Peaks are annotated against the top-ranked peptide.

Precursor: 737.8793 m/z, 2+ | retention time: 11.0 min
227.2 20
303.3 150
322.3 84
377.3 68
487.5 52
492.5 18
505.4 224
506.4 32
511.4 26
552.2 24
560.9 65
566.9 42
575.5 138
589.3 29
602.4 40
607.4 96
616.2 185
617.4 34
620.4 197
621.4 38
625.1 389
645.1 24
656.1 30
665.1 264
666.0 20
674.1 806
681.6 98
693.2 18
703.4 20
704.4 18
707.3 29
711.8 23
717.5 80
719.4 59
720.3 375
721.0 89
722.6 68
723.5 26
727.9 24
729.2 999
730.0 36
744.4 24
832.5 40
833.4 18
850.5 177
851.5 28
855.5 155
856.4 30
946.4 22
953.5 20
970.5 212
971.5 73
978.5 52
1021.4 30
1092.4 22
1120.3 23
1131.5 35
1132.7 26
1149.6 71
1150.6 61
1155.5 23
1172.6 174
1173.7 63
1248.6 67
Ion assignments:
| m/z | ion |
|---|---|
| 729.2 | precursor-H2O²⁺ |
| 625.1 | y11²⁺ |
| 665.1 | b12²⁺ |
| 505.4 | y4 |
| 970.5 | b9 |
| 620.4 | y5 |
| 850.5 | y7 |
| 1172.6 | b11 |
| 855.5 | b8 |
| 303.3 | y2 |
| 575.5 | y10²⁺ |
| 681.6 | y12²⁺ |
| 607.4 | b6-H2O |
| 971.5 | b9 M+1 |
| 1149.6 | y10 |
| 722.6 | b7-H2O |
| 1248.6 | y11 |
| 1173.7 | b11 M+1 |
| 1150.6 | y10 M+1 |
| 978.5 | y8 |
| 602.4 | y5-H2O |
| 832.5 | y7-H2O |
| 621.4 | y5 M+1 |
| 1131.5 | y10-H2O |
| 506.4 | y4 M+1 |
| 856.4 | b8 M+1 |
| 851.5 | y7 M+1 |
| 1155.5 | b11-NH3 |
| 227.2 | b2 |
| 953.5 | b9-NH3 |
Matches:
1. ILVGNKDDDSDRK (confidence 99%)
PTMs: none
Molecular formula: C60H103N19O24
Error: +1.2 ppm
Matched intensity: 62%
Bond coverage: 9 of 12
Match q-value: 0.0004
Protein's organism: Magallana gigas
Neutral mass: 1473.744 Da

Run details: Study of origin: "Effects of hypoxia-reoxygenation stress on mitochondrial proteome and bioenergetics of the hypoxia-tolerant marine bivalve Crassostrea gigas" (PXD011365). Origin (species): Magallana gigas. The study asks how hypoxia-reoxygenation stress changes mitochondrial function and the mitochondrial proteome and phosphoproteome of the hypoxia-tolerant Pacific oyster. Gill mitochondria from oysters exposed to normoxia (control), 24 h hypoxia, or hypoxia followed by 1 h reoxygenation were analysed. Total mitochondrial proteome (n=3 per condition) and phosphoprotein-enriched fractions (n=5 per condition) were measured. Sample details: material: gill mitochondria. Protein digestion was performed with trypsin. Spectra were acquired by CID fragmentation. Fragment masses are of low resolution, good to about 0.5 m/z.